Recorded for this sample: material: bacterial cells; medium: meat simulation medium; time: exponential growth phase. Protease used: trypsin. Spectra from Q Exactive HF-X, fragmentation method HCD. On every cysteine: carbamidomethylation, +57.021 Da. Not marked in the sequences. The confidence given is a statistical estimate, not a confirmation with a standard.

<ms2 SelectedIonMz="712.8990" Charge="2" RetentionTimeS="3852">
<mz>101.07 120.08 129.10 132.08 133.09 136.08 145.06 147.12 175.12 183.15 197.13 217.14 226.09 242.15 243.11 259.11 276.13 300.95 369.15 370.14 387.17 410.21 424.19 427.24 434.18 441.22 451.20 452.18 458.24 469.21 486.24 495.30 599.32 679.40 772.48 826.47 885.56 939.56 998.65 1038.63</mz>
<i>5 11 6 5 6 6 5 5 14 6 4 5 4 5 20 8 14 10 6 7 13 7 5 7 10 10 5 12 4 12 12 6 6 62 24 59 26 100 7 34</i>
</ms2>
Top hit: GSNQVLFPFFIR
Assignment confidence: confident
Other candidates: none
Formula: C69H101N17O16
Calculated monoisotopic mass: 1423.7612 Da
Error: +15.6 ppm
Intensity explained: 66%
Cleavages seen: 7 of 11
Source protein: Multifunctional 2',3'-cyclic-nucleotide 2'-phosphodiesterase/5'-nucleotidase/3'-nucleotidase (CKN69_05335, A0A7Z8G507)
Residues: 434-445
Organism: Carnobacterium divergens
Peak assignments: y1 (175.12); y5 (679.40); y6 (826.47); y7 (939.56); y8 (1038.63); b2 (145.06); b3 (259.11); b4 (387.17); b5 (486.24); b6 (599.32); b4-18 (369.15); b4-17 (370.14); b5-17 (469.21); a5 (458.24); internal NQ (243.11); immonium Q (101.07); immonium F (120.08)
Probable co-eluting peptide: LGANAILGVSIAVAR (2+), giving b3 (242.15); b5 (427.24); y8 (772.48); y9 (885.56); y10 (998.65)